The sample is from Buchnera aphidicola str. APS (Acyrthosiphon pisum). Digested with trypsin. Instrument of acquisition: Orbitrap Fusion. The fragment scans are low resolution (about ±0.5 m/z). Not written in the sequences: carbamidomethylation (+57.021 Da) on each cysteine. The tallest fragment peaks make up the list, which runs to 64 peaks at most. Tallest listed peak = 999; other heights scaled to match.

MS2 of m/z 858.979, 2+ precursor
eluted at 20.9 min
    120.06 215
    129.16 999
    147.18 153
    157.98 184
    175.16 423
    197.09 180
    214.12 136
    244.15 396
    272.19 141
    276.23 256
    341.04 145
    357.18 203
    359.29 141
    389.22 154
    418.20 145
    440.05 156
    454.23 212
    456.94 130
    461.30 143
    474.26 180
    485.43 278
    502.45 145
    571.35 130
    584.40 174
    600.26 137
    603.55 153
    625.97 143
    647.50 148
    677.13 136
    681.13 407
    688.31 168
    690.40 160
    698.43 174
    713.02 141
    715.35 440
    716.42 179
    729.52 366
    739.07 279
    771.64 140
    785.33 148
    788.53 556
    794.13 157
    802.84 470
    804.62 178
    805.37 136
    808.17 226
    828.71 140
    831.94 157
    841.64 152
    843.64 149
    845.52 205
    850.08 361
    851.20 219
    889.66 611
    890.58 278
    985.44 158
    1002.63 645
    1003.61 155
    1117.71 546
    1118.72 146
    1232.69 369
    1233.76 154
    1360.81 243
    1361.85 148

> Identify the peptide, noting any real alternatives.
IKDKDDLTGQTLITR
Reliability: very strong
Also possible: none found

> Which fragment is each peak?
y9 = 1002.63 | y8 = 889.66 | y7 = 788.53 | y10 = 1117.71 | y14^2+ = 802.84 | b6 = 715.35 | y1 = 175.16 | y12^2+ = 681.13 | y11 = 1232.69 | y13-H2O^2+ = 729.52 | p-H2O^2+ = 850.08 | y8 M+1 = 890.58 | b4 = 485.43 | y2 = 276.23 | y12 = 1360.81 | b3 = 357.18 | b6 M+1 = 716.42 | b6-NH3 = 698.43 | y9 M+1 = 1003.61 | y3 = 389.22 | y11 M+1 = 1233.76 | y5 = 603.55 | y12 M+1 = 1361.85 | y10 M+1 = 1118.72 | y4 = 502.45 | b5 = 600.26

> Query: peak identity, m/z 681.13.
The peak at m/z 681.13 belongs to y12^2+, i.e. the last 12 residues (KDDLTGQTLITR), charge 2+.

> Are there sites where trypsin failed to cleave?
Count: 2. Location: after K2 and K4.

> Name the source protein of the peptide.
Adenylate kinase (adk, P57556), residues 142 to 156.

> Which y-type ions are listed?
y1, y2, y3, y4, y5, y7, y8, y9, y10, y11, y12 and y14.